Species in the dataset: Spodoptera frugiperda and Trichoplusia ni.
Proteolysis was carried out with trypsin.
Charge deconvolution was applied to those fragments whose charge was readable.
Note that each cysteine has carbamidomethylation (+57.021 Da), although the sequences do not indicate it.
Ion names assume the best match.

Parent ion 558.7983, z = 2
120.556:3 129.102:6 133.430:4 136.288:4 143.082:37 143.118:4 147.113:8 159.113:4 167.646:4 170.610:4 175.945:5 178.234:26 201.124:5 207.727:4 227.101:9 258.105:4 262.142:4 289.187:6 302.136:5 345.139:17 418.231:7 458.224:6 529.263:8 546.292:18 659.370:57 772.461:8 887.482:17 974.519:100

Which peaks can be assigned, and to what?
147.113 = y1+ +K; 289.187 = y3+ +AA; 418.231 = y4+ +E; 546.292 = y5+ +Q; 659.370 = y6+ +L; 772.461 = y7+ +I; 887.482 = y8+ +D; 974.519 = y9+ +S; 143.082 = b1+ +[Carbamyl]-V; 345.139 = b3+ +SD; 458.224 = b4+ +I; 129.102 = y1-H2O+; 201.124 = y2-NH3+; 529.263 = y5-NH3+

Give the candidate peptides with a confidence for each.
[Carbamyl]-VSDILQEAAK (prob. 85%); or other (prob. 15%)

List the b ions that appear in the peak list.
b1, b3 and b4.

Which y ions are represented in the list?
y1, y3, y4, y5, y6, y7, y8 and y9.

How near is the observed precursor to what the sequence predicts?
Expected m/z 558.7984; deviation -0.2 ppm.

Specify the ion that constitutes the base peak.
The peak at m/z 974.519 is y9+: the last 9 residues (SDILQEAAK), charge 1+.